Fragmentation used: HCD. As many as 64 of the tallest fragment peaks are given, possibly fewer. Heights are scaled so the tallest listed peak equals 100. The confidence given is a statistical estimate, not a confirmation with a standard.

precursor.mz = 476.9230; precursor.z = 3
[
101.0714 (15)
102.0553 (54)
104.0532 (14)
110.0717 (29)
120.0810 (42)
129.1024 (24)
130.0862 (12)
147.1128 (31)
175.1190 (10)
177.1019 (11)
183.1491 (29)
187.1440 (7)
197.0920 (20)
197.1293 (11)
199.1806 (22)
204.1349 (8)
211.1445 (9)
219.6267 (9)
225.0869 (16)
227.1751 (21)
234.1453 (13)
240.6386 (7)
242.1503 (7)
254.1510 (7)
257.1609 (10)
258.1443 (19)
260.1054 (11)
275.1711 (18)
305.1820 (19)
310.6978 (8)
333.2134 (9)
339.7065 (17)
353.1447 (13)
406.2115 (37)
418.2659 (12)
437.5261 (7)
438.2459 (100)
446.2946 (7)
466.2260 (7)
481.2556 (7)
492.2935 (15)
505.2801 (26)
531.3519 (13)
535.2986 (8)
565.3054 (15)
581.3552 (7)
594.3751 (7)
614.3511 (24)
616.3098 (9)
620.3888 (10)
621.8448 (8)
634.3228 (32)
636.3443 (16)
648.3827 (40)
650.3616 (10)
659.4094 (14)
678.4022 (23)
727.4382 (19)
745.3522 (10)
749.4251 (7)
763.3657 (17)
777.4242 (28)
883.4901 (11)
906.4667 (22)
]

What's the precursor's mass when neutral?
It comes to 1427.747 Da, via (m/z − 1.00728) × 3.

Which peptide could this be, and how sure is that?
EGLRPLEEVMQK
Confidence: near certain
Could also be: none in contention

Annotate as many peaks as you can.
101.0714 -> Imm-Q, 102.0553 -> a1, 104.0532 -> Imm-M, 129.1024 -> y1-H2O, 130.0862 -> y1-NH3, 147.1128 -> y1, 183.1491 -> int(PL-CO), 211.1445 -> int(PL), 219.6267 -> b4-H2O 2+, 257.1609 -> y2-H2O, 258.1443 -> y2-NH3, 260.1054 -> int(MQ), 275.1711 -> y2, 406.2115 -> y3, 438.2459 -> b4-H2O, 505.2801 -> y4, 535.2986 -> b5-H2O, 565.3054 -> y9 2+, 616.3098 -> y5-H2O, 621.8448 -> y10 2+, 634.3228 -> y5, 648.3827 -> b6-H2O, 650.3616 -> y11 2+, 745.3522 -> y6-H2O, 763.3657 -> y6, 777.4242 -> b7-H2O, 906.4667 -> b8-H2O

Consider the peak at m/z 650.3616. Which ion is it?
That's y11 2+ at m/z 650.3616, in other words the last 11 residues (GLRPLEEVMQK), charge 2+.

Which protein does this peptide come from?
tRNA-dihydrouridine(20) synthase [NAD(P)+]-like (DUS2, Q9NX74), residues 255 to 266.

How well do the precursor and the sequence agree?
We calculate m/z 476.9220, so the error is +2.0 ppm.